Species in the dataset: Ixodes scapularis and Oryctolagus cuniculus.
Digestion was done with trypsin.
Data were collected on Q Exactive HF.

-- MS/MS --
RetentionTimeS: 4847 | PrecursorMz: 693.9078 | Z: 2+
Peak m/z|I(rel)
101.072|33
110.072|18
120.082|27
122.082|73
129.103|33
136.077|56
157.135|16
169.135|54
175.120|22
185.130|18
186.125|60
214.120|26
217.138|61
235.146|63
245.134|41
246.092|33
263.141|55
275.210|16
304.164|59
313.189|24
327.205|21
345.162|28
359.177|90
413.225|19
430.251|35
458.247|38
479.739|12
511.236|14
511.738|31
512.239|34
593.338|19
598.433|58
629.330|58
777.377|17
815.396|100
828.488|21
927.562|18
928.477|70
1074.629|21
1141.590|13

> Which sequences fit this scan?
LAQFVDDPLIKK, probability 99%

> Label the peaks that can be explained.
Imm-Q 101.072, Imm-F 120.082, y1-H2O 129.103, a2 157.135, b2 185.130, y2 275.210, b3 313.189, y10-NH3^2 593.338, y5 598.433, y7 828.488, y8 927.562, y9 1074.629